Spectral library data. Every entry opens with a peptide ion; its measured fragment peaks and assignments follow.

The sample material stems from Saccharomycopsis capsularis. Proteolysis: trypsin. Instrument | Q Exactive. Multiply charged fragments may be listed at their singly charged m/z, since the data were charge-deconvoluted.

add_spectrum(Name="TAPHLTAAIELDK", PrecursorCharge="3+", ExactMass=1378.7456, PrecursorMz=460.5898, peaks={659.370: 100.0, 145.097: (94.8, "a2+"), 120.081: 87.5, 233.164: 61.6, 235.118: 56.1, 129.102: (28.7, "y1-H2O+"), 173.092: (24.7, "b2+"), 147.112: (22.2, "y1+"), 110.071: (21.7, "imm H"), 562.317: 21.5, 101.071: 21.5, 262.138: (19.4, "y2+"), 261.156: 18.1, 130.086: (13.7, "y1-NH3+"), 375.222: (13.0, "y3+"), 244.128: (12.5, "y2-H2O+"), 504.265: (12.5, "y4+"), 251.149: 12.5, 973.549: (12.3, "y9+"), 166.061: 11.9, 860.467: (11.2, "y8+"), 362.203: 11.0, 185.092: 9.5, 486.253: (8.4, "y4-H2O+"), 226.118: 8.3, 617.348: (8.0, "y5+"), 207.124: 7.8, 1207.668: (7.1, "y11+"), 1110.608: (7.1, "y10+"), 157.133: 7.0, 157.097: 6.7, 223.155: 5.7, 197.128: 5.4, 175.119: 5.3, 201.123: 5.3, 688.378: (5.3, "y6+"), 243.133: 5.2, 763.396: (5.1, "b8+"), 280.165: 5.1, 173.128: 5.0, 298.173: 4.9, 759.418: (4.8, "y7+"), 348.203: (4.8, "internal-PHL"), 591.322: (4.8, "internal-PHLTAA"), 357.211: (4.7, "y3-H2O+"), 475.287: 4.6, 136.075: 4.0, 167.081: 4.0, 185.128: 3.7, 215.139: 3.6, 642.351: 3.5, 127.087: 3.2, 546.804: (3.1, "y10-H2O++"), 561.306: 2.6, 381.211: 2.4, 449.250: (2.3, "internal-PHLT"), 520.285: (2.2, "b5+"), 1029.630: 2.2, 603.331: 2.1, 162.102: 2.1, 302.170: 2.0, 496.237: 2.0, 225.124: 2.0, 116.070: 2.0})
Match confidence: 99%